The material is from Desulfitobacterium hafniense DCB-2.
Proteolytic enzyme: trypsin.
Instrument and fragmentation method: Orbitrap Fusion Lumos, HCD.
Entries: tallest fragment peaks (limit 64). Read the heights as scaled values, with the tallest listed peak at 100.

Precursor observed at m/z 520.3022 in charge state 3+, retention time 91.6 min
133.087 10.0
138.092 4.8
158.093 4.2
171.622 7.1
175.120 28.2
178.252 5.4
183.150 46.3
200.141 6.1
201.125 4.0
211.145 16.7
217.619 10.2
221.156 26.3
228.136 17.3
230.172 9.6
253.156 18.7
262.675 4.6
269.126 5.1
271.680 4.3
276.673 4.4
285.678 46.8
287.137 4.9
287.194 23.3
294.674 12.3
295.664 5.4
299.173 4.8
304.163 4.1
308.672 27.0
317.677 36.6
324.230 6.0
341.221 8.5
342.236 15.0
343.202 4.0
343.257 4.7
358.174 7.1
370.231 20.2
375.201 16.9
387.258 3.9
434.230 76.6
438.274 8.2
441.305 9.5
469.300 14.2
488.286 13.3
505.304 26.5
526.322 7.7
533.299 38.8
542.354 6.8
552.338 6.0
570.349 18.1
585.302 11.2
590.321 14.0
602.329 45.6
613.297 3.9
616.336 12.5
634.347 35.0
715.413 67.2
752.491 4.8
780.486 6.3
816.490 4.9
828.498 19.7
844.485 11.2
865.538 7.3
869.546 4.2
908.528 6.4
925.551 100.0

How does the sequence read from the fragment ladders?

With a charge of 3+, the precursor at m/z 520.3022 amounts to 1557.885 Da as a neutral molecule.

y series, read from the C-terminus, beginning at water plus a proton (19.018):
y1 175.120: +156.102 = R
y2 304.163: +129.043 = E
y3 375.201: +71.038 = A
y4 488.286: +113.085 = L/I
y5 602.329: +114.043 = N
y6 715.413: +113.084 = L/I
y7 828.498: +113.085 = L/I
y8 925.551: +97.053 = P
From: last y ion; to: whole peptide (MH+); difference: 633.34 = a stretch of undetermined residues

The b series goes from the N-terminus, and its starting value is a proton (1.007):
b1 287.194: +286.187 = G with the terminal +229.16
b2 434.230: +147.036 = M(+15.99)
b3 533.299: +99.069 = V
b4 634.347: +101.048 = T
b6 844.485: +210.138 = possibly L/I + P (order not shown)

The matching sequence is [TMT6plex]-GM[Oxidation]VTPIINLAER, which has a calculated mass of 1557.875 Da. Note that the steps do not separate L from I.

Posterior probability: 0.99
Labelled peaks: y1 = 175.12 | y2 = 304.16 | y3 = 375.20 | y4 = 488.29 | y5 = 602.33 | y6 = 715.41 | y7 = 828.50 | y8 = 925.55 | b1 = 287.19 | b2 = 434.23 | b3 = 533.30 | b4 = 634.35 | b6 = 844.49 | y1-NH3 = 158.09 | y2-NH3 = 287.14 | y3-NH3 = 358.17 | y5-NH3 = 585.30 | y8-NH3 = 908.53 | b2-CH4SO = 370.23 | b3-CH4SO = 469.30 | b4-CH4SO = 570.35 | b4-H2O = 616.34 | b6-CH4SO = 780.49 | a3 = 505.30 | a6 = 816.49 | PI-CO internal = 183.15 | IN-CO internal = 200.14 | VT internal = 201.13 | PI internal = 211.15 | IN internal = 228.14 | NLA internal = 299.17 | PII internal = 324.23 | IIN internal = 341.22 | PIIN internal = 438.27 | tag ion = 230.17